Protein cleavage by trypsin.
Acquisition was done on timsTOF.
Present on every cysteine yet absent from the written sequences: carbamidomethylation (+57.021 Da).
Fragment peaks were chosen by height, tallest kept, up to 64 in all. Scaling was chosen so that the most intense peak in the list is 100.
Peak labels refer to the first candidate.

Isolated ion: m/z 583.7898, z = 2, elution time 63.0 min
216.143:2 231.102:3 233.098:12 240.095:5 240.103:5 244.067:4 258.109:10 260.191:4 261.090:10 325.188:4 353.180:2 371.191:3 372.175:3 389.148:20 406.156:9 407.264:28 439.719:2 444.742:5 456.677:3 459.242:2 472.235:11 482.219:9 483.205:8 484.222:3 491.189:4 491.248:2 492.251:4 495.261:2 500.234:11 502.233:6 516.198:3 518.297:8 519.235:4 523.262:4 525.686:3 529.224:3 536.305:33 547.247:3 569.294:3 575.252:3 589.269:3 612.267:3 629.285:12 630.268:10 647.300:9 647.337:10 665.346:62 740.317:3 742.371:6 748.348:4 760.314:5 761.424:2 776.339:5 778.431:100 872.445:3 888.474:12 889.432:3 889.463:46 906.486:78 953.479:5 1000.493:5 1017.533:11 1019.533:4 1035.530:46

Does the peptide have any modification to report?
No.

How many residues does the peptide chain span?
Its length is 9 residues.

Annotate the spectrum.
* 240.095 = internal-EQ-H2O
* 258.109 = internal-EQ
* 261.090 = b_2
* 353.180 = internal-EQL-H2O
* 371.191 = internal-EQL
* 372.175 = internal-LEE
* 389.148 = b_3
* 406.156 = internal-EEF
* 407.264 = y_3
* 444.742 = y_7-H2O 2+
* 484.222 = b_4-H2O
* 500.234 = internal-EQLE
* 502.233 = b_4
* 518.297 = y_4-H2O
* 536.305 = y_4
* 647.337 = y_5-H2O
* 665.346 = y_5
* 760.314 = b_6
* 778.431 = y_6
* 888.474 = y_7-H2O
* 889.463 = y_7-NH3
* 906.486 = y_7
* 1035.530 = y_8

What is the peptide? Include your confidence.
MEQLEEFLK
Confidence: 99%

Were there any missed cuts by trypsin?
None were missed.

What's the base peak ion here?
You are looking at y_6 at m/z 778.431, which corresponds to the last 6 residues (LEEFLK), charge 1+.